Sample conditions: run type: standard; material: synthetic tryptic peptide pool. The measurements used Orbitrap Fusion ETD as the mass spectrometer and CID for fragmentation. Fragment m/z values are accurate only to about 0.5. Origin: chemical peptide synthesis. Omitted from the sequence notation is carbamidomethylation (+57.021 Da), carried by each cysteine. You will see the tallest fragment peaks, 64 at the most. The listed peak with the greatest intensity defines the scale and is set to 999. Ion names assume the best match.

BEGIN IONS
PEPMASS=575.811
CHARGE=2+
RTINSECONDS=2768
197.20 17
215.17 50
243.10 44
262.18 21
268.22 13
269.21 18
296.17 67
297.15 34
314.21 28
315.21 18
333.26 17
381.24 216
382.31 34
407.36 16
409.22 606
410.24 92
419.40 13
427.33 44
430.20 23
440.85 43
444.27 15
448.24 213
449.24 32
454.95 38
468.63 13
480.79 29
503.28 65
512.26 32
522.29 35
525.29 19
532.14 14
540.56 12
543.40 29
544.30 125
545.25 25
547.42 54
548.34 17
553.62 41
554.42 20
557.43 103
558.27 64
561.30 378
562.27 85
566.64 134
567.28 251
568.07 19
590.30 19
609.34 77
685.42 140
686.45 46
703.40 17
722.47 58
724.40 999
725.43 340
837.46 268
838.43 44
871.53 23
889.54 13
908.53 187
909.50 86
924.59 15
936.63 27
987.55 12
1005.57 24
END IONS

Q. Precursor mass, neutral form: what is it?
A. The neutral mass is 1149.607 Da, from (m/z − 1.00728) × 2.

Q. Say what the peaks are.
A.
ion	m/z
y2	262.18
y3	448.24
y4	561.30
y5	724.40
y6	837.46
y7	908.53
y7(2+)	454.95
b2	243.10
b3	314.21
b4	427.33
b5	590.30
b6	703.40
y3-H2O	430.20
y4-H2O	543.40
y4-NH3	544.30
b3-H2O	296.17
b4-H2O	409.22
b6-H2O	685.42
b7-H2O	871.53
a2	215.17
precursor-H2O(2+)	566.64
b4-H2O+i	410.24
y3+i	449.24
y4-NH3+i	545.25
y4+i	562.27
b6-H2O+i	686.45
y5+i	725.43
y6+i	838.43
y7+i	909.50

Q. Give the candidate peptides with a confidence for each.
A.
- EIALYIWDK [0.99]